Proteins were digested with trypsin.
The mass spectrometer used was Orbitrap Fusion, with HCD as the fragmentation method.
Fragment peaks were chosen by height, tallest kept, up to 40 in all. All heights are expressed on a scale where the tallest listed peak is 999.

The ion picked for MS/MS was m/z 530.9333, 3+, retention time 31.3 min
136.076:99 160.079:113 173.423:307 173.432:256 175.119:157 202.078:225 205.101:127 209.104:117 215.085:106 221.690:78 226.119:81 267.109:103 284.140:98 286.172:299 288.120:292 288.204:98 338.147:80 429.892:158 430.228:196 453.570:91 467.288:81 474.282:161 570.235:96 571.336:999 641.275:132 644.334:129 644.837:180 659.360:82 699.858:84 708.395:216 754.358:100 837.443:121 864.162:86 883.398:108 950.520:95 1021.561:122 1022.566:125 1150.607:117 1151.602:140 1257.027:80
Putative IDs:
  MTAHEALEHPWLR 99%
Modified residues: none
Molecular formula: C71H107N21O19S
Calculated monoisotopic mass: 1589.7773 Da
Explained intensity: 71%
Bonds covered: 11 of 12
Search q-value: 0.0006
Protein: Titin isoform X1 (ttn.2, A0A1S3PNJ9)
Location: 29947-29959
Measured neutral mass: 1589.778 Da
Stretches of unproven order: M1-T2
Annotated peaks:
136.076 99 ?
160.079 113 ?
173.423 307 ?
173.432 256 ?
175.119 157 y1
202.078 225 ?
205.101 127 a2
209.104 117 int. AH
215.085 106 b2-H2O
221.690 78 ?
226.119 81 ?
267.109 103 int. HE
284.140 98 int. PW
286.172 299 y4++
288.120 292 ?
288.204 98 y2
338.147 80 int. AHE
429.892 158 y10+++
430.228 196 y10+++ iso1
453.570 91 y11+++
467.288 81 ?
474.282 161 y3
570.235 96 b5
571.336 999 y4
641.275 132 b6
644.334 129 y10++
644.837 180 y10++ iso1
659.360 82 ?
699.858 84 ?
708.395 216 y5
754.358 100 b7
837.443 121 y6
864.162 86 ?
883.398 108 b8
950.520 95 y7
1021.561 122 y8
1022.566 125 y8 iso1
1150.607 117 y9
1151.602 140 y9 iso1
1257.027 80 ?